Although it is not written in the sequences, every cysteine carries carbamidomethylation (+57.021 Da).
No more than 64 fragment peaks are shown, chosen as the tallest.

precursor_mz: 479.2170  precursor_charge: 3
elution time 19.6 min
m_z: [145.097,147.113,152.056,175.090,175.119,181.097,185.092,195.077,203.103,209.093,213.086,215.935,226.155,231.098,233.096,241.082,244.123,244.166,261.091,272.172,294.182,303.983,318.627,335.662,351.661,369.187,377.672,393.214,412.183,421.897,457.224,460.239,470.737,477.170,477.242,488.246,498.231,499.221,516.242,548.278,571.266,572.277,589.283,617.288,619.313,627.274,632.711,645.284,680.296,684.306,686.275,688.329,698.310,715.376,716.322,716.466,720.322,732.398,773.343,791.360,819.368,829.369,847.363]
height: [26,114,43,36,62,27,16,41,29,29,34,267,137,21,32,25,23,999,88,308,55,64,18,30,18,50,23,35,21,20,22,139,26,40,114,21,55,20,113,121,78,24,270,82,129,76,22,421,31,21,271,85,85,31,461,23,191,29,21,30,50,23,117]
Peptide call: ERTEEAMETDPK
Match confidence: 0.99
Mass error: -0.3 ppm
Backbone bonds with an ion: 7 of 11
Protein: Chromodomain-helicase-DNA-binding protein 4 (CHD4, F1N3F6)
Location: 1653-1664
Precursor neutral mass: 1434.629 Da
Fragment assignments: 244.166 [y2], 716.322 [b6], 645.284 [b5], 589.283 [y5], 720.322 [y6], 460.239 [y4], 226.155 [y2-H2O], 847.363 [b7], 147.113 [y1], 516.242 [b4], 261.091 [int. ME], 698.310 [b6-H2O], 688.329 [a6], 617.288 [a5], 627.274 [b5-H2O], 498.231 [b4-H2O], 369.187 [b3-H2O], 819.368 [a7], 213.086 [int. DP], 233.096 [int. ME-CO], 791.360 [y7], 203.103 [int. TE-CO], 231.098 [int. TE], 488.246 [a4], 773.343 [y7-H2O], 351.661 [y6-H2O++], 185.092 [int. DP-CO]

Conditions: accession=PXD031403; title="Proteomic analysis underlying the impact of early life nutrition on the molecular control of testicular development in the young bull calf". The sample was sourced from Bos taurus. The sample: material: testes parenchyma. Digestion enzyme: trypsin. Fragmentation by HCD; spectra measured on Q Exactive.